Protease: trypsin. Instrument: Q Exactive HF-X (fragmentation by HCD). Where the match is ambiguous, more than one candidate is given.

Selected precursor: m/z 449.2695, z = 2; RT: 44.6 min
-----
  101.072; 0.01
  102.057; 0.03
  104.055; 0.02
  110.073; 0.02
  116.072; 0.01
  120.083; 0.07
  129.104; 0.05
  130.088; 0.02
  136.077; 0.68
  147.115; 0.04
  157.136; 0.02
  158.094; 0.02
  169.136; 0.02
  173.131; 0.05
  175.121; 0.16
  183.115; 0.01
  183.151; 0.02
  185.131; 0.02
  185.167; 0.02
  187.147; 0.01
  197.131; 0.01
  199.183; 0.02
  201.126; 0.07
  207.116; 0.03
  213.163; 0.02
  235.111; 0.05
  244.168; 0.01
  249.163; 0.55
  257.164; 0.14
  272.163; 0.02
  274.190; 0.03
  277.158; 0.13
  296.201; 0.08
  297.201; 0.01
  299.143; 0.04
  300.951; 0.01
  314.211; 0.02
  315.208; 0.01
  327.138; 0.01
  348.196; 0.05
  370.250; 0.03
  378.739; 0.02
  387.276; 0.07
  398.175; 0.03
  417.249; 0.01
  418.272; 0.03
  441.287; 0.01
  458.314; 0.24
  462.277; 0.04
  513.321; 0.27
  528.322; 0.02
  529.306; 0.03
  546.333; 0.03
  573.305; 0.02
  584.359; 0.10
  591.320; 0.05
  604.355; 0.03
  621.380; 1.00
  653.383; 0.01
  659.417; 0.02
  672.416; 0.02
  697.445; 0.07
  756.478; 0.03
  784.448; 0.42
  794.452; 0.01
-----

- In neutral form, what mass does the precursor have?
  Neutral mass: 896.524 Da; formula: (m/z − 1.00728) × 2.

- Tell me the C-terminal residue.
  Arginine (R)

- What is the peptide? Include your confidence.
  IYYALVR
Probability correct: 0.99
Not ruled out: none

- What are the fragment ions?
  136.077 → Imm-Y
157.136 → int AL-CO
158.094 → y1-NH3+
175.121 → y1+
185.131 → int AL
185.167 → int LV-CO
207.116 → int YA-CO
213.163 → int LV
235.111 → int YA
249.163 → a2+
257.164 → y2-NH3+
274.190 → y2+
277.158 → b2+
299.143 → int YY-CO
327.138 → int YY
348.196 → int YAL
370.250 → y3-NH3+
387.276 → y3+
398.175 → int YYA
441.287 → y4-NH3+
458.314 → y4+
604.355 → y5-NH3+
621.380 → y5+
784.448 → y6+
Another precursor seems to contribute: KSVFEPLQTGIK (3+, m/z 449.60): y1+ 147.115, b3+ 315.208, y4+ 418.272, b4+ 462.277, y5+ 546.333, b5+ 591.320, y6+ 659.417